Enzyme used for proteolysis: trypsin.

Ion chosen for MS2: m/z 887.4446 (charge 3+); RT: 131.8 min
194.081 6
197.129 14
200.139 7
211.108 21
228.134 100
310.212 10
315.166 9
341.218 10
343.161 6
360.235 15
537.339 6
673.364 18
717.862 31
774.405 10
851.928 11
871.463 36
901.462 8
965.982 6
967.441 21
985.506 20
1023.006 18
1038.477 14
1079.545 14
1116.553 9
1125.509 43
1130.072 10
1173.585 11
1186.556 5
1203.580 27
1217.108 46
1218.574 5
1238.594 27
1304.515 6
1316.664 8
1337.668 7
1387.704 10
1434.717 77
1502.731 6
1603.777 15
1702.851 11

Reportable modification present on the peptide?
No, none.

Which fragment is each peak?
228.134 b2; 1217.108 y23++; 871.463 y8; 1203.580 y11; 211.108 b2-NH3; 985.506 y9; 1023.006 y19++; 673.364 y6; 360.235 y3; 1603.777 y15; 1079.545 y20++; 1702.851 y16; 1173.585 y22++; 851.928 y16++; 1387.704 y13; 1130.072 y21++; 774.405 y7; 1116.553 y10; 315.166 b3; 901.462 y17++; 1316.664 y12; 200.139 a2; 343.161 int. NEV; 1502.731 y14; 965.982 y18++; 1186.556 y11-NH3

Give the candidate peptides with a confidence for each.
VQSSTLNEVVTDAISMNPTPTDKGR
Confidence in the match: almost certain
Likely also present: LNIPVISAGMDTVTESK (2+, m/z 887.97): 341.218 b3; 537.339 b5; 967.441 y9; 1038.477 y10; 1125.509 y11; 1238.594 y12; 1337.668 y13; 1434.717 y14